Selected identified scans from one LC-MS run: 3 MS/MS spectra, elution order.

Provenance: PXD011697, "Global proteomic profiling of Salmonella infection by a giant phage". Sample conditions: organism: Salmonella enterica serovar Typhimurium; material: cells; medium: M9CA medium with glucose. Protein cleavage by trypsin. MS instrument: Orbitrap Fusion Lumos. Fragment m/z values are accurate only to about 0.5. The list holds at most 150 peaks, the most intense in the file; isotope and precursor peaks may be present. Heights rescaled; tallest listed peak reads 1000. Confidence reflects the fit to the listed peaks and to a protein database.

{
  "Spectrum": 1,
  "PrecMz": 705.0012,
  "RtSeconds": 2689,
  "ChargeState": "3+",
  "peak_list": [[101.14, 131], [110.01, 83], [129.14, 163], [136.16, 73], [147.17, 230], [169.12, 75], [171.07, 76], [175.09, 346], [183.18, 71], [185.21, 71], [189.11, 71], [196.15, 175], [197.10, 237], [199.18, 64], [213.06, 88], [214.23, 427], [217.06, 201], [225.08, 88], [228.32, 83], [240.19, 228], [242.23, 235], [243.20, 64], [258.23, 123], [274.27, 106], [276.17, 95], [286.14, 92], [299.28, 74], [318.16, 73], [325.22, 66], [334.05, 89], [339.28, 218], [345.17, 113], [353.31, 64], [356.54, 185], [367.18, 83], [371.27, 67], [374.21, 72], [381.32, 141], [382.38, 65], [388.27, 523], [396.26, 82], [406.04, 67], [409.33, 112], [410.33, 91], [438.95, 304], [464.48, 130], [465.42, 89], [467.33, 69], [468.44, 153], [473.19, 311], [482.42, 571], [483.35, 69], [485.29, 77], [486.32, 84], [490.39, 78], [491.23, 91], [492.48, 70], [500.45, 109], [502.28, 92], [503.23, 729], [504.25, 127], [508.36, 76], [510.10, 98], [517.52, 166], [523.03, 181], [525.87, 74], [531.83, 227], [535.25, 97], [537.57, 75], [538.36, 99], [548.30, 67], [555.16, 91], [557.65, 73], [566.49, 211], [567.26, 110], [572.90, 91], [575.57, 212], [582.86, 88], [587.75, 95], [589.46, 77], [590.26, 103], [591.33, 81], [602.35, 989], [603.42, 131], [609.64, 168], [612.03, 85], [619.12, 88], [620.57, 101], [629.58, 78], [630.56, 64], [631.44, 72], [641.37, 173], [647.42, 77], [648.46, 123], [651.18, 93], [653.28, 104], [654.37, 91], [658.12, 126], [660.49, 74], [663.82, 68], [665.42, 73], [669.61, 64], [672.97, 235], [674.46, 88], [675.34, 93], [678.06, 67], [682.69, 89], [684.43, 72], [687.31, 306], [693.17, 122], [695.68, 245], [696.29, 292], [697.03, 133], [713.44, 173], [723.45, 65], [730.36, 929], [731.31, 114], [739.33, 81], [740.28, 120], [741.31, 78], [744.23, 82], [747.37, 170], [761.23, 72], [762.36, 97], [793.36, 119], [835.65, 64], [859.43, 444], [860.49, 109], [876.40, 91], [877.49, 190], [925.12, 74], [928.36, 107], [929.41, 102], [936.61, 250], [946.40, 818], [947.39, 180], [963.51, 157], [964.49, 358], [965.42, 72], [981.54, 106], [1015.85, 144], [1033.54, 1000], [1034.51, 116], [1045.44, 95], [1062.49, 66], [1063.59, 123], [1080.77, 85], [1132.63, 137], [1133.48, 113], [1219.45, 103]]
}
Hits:
1. QLNATHNDSVSSEQVDNVR, probability 99%
Modified residues: none | Elemental formula: C84H137N29O35 | Theoretical neutral mass: 2111.9832 Da | Intensity explained: 41% | Order not shown by the fragments: Q1-L2, N3-T5, N7-S9
Matched peaks:
| m/z | ion |
|---|---|
| 175.09 | y1+ |
| 274.27 | y2+ |
| 388.27 | y3+ |
| 503.23 | y4+ |
| 602.35 | y5+ |
| 730.36 | y6+ |
| 859.43 | y7+ |
| 946.40 | y8+ |
| 1033.54 | y9+ |
| 517.52 | y9++ |
| 1132.63 | y10+ |
| 793.36 | y14++ |
| 936.61 | y17++ |
| 242.23 | b2+ |
| 665.42 | b6+ |
| 981.54 | b9+ |
| 491.23 | b9++ |
| 371.27 | y3-NH3+ |
| 485.29 | y4-H2O+ |
| 225.08 | b2-NH3+ |
| 647.42 | b6-H2O+ |
| 762.36 | b7-NH3+ |
| 876.40 | b8-H2O+ |
| 482.42 | b9-H2O++ |
| 1062.49 | b10-H2O+ |
| 214.23 | a2+ |
| 110.01 | H immonium |
| 504.25 | y4+ isotope |
| 603.42 | y5+ isotope |
| 731.31 | y6+ isotope |
| 860.49 | y7+ isotope |
| 947.39 | y8+ isotope |
| 1034.51 | y9+ isotope |
| 1133.48 | y10+ isotope |

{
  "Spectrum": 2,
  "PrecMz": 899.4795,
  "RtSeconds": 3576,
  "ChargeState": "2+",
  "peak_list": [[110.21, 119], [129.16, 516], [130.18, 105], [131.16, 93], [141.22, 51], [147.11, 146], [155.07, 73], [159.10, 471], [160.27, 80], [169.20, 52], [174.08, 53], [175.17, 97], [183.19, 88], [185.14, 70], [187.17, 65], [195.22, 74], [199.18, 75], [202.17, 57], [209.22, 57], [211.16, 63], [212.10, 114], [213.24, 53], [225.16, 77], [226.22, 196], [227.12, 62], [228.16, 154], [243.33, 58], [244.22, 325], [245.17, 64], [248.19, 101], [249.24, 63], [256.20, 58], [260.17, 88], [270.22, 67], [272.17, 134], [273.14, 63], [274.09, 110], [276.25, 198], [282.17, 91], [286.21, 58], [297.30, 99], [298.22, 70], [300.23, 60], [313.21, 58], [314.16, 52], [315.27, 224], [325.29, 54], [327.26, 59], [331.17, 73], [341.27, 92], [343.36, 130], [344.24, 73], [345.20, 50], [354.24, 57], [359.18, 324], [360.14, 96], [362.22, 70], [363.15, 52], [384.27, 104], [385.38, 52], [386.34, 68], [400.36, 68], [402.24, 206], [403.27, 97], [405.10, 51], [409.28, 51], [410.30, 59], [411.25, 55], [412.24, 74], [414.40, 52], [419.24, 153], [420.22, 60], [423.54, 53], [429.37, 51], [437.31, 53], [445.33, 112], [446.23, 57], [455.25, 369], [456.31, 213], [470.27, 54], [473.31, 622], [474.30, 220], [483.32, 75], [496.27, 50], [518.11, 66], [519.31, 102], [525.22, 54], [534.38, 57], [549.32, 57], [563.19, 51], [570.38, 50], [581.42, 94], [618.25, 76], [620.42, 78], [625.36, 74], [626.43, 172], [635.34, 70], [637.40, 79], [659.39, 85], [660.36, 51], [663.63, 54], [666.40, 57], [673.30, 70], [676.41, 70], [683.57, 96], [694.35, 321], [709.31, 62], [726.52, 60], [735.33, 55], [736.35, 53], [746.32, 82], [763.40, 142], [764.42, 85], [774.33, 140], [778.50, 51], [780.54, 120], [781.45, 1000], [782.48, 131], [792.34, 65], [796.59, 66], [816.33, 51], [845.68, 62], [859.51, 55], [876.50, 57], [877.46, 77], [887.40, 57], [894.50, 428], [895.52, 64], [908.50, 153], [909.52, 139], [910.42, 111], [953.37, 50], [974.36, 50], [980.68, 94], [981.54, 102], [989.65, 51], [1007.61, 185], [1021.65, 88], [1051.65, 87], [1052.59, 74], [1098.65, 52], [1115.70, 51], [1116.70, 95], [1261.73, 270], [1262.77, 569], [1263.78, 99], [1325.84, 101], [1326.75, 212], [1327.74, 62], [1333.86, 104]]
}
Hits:
1. SADKAPLAAEAM(+15.99)GIIAPR, probability 99%
Modified residues: oxidation on M12 | Elemental formula: C77H132N22O25S | Theoretical neutral mass: 1796.9455 Da | Intensity explained: 20% | Order not shown by the fragments: S1-A2, A8-M12, G13-I15
Matched peaks:
| m/z | ion |
|---|---|
| 175.17 | y1+ |
| 272.17 | y2+ |
| 343.36 | y3+ |
| 626.43 | y6+ |
| 1115.70 | y11+ |
| 1325.84 | y13+ |
| 159.10 | b2+ |
| 274.09 | b3+ |
| 402.24 | b4+ |
| 473.31 | b5+ |
| 570.38 | b6+ |
| 256.20 | b3-H2O+ |
| 384.27 | b4-H2O+ |
| 455.25 | b5-H2O+ |
| 666.40 | b7-NH3+ |
| 1007.61 | b11-H2O+ |
| 445.33 | a5+ |
| 726.52 | a8+ |
| 474.30 | b5+ isotope |

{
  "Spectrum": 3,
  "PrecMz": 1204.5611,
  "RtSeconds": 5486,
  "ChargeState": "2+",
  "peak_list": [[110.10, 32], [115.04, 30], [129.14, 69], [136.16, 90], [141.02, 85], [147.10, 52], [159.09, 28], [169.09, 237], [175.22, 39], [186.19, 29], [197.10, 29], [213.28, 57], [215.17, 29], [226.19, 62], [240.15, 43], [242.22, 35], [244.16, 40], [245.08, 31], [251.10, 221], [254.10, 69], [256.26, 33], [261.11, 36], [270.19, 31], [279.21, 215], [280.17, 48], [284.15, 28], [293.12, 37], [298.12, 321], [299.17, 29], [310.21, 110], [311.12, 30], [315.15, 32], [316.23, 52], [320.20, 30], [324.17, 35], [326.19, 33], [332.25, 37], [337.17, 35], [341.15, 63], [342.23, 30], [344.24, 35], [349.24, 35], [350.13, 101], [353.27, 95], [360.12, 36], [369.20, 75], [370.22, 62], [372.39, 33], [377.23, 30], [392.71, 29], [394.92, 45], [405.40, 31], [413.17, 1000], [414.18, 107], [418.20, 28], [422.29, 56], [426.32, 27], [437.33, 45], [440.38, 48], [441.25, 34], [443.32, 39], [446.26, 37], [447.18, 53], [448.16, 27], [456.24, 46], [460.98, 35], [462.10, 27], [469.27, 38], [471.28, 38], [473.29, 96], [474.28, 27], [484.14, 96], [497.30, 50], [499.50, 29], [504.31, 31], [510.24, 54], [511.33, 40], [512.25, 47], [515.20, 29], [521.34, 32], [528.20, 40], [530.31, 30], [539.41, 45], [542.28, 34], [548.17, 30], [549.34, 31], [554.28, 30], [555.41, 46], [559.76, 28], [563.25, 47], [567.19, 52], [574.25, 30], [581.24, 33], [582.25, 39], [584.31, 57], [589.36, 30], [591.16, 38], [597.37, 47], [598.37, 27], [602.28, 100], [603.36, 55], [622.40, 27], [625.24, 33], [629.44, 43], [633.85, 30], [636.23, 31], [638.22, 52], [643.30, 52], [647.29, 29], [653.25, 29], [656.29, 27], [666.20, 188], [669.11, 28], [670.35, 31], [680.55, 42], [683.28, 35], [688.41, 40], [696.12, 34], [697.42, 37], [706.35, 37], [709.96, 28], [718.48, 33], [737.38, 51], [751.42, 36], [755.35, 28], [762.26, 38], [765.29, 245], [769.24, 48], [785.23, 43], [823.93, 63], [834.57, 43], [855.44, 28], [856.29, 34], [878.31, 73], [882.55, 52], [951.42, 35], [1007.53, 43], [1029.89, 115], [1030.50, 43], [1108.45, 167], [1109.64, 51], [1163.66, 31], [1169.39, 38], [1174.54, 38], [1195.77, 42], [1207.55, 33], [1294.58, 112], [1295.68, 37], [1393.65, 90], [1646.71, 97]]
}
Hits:
1. DYAPAEDPGVVSVTEIYEYYK, probability 99%
Modified residues: none | Elemental formula: C111H158N22O38 | Theoretical neutral mass: 2407.1107 Da | Intensity explained: 25% | Order not shown by the fragments: D1-Y2, A5-E6, P8-V10
Matched peaks:
| m/z | ion |
|---|---|
| 147.10 | y1+ |
| 310.21 | y2+ |
| 473.29 | y3+ |
| 602.28 | y4+ |
| 765.29 | y5+ |
| 878.31 | y6+ |
| 1007.53 | y7+ |
| 1108.45 | y8+ |
| 1207.55 | y9+ |
| 1294.58 | y10+ |
| 1393.65 | y11+ |
| 1646.71 | y14+ |
| 1029.89 | y18++ |
| 279.21 | b2+ |
| 350.13 | b3+ |
| 447.18 | b4+ |
| 647.29 | b6+ |
| 762.26 | b7+ |
| 293.12 | y2-NH3+ |
| 261.11 | b2-H2O+ |
| 251.10 | a2+ |
| 136.16 | Y immonium |
| 474.28 | y3+ isotope |
| 1109.64 | y8+ isotope |
| 1295.68 | y10+ isotope |